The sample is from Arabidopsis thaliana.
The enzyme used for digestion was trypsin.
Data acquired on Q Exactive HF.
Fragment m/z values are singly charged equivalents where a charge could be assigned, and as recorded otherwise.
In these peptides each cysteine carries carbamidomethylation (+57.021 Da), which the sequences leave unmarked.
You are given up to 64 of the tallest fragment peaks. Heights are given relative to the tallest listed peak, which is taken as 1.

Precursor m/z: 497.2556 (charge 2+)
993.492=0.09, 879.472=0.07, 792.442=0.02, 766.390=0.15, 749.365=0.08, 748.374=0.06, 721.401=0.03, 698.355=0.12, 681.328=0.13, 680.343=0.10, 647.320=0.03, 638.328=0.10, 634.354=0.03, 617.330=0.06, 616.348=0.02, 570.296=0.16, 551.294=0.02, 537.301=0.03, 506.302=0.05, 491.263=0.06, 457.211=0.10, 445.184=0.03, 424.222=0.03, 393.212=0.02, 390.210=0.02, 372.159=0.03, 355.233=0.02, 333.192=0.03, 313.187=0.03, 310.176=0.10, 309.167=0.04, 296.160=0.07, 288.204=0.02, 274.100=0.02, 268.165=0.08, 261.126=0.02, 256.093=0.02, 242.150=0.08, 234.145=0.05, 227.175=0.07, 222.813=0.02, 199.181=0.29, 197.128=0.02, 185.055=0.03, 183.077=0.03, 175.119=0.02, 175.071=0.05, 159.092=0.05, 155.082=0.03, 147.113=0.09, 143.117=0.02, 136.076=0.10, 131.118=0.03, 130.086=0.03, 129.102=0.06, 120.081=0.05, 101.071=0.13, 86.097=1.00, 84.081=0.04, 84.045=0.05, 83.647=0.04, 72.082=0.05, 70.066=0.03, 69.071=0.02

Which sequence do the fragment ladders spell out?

A precursor at m/z 497.2556 with charge 2+ means a neutral mass of 992.497 Da.

y ions: C-terminus first, starting mass water plus a proton (19.018):
y1 147.113: +128.095 = K
y2 310.176: +163.063 = Y
y3 457.211: +147.035 = M(+15.99)
y4 570.296: +113.085 = L/I
y5 698.355: +128.059 = Q
End of the y ladder to MH+: 295.15 = residues not identified by this step

b ladder as read from the N-terminus, with a proton (1.007) as the base:
b? 183.077: +182.070 = residues not identified by this step
b? 296.160: +113.083 = L/I
b? 424.222: +128.062 = Q
b? 537.301: +113.079 = L/I
Subtracting water and the last b ion from MH+: 438.19 = residues not identified by this step

Putting the steps together: [182.070]LQLM[Oxidation]YK. This is not a full sequence. L = Leu or Ile.

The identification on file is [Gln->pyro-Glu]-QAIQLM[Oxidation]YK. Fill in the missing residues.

182.070: [Gln->pyro-Glu]-QA, 182.069 by calculation
Total: 992.500 Da calculated, 992.497 Da from the precursor.

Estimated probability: 99%
Peak assignments: 84.045 is a1 | 84.081 is immonium K-NH3 | 86.097 is immonium L/I | 101.071 is immonium Q | 129.102 is y1-H2O | 130.086 is y1-NH3 | 136.076 is immonium Y | 147.113 is y1 | 155.082 is a2 | 183.077 is b2 | 242.150 is IQ internal | 261.126 is LM[Oxidation] internal | 268.165 is a3 | 296.160 is b3 | 310.176 is y2 | 313.187 is AIQ internal | 355.233 is IQL internal | 393.212 is y3-CH4SO | 424.222 is b4 | 457.211 is y3 | 537.301 is b5 | 570.296 is y4 | 634.354 is y5-CH4SO | 681.328 is y5-NH3 | 698.355 is y5